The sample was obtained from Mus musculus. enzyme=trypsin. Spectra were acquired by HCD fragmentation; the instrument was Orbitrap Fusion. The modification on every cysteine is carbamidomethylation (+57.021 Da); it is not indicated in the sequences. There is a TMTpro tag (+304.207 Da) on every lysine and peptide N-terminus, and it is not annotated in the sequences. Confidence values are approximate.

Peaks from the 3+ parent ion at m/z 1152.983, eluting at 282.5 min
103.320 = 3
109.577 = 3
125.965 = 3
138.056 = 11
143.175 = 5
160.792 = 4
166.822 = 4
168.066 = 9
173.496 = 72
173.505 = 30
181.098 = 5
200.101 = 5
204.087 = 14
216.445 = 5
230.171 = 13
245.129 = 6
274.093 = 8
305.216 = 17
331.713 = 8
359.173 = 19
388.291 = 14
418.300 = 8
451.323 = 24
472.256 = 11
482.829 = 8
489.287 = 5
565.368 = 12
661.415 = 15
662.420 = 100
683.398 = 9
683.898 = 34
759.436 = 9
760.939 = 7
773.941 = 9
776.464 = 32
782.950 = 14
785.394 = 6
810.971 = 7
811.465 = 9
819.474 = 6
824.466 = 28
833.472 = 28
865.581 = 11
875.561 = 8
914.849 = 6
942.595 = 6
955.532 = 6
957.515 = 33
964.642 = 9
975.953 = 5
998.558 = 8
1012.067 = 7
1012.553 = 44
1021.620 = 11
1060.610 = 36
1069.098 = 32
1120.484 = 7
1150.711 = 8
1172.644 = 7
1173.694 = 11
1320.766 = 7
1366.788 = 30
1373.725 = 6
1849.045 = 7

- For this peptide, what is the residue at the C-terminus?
  Lysine, K.

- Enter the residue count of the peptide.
  23 amino acid residues.

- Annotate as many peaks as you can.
  451.323 -> y1, 565.368 -> y2, 662.420 -> y3, 331.713 -> y3++, 776.464 -> y4, 1060.610 -> y7, 1173.694 -> y8, 1320.766 -> y9, 865.581 -> b2, 964.642 -> b3, 482.829 -> b3++, 1150.711 -> b5, 1366.788 -> b7, 683.898 -> b7++, 782.950 -> b9++, 833.472 -> b10++, 955.532 -> b12++, 1012.553 -> b13++, 1069.098 -> b14++, 759.436 -> y4-NH3, 773.941 -> b9-H2O++, 824.466 -> b10-H2O++, 245.129 -> internal-PF, 359.173 -> internal-PFN, 472.256 -> internal-PFNL, 305.216 -> intact tag

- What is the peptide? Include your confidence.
  QKVEGSEPTTPFNLFIGNLNPNK
P(correct): 0.99

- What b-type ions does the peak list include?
  b2, b3, b5, b7, b9, b10, b12, b13 and b14.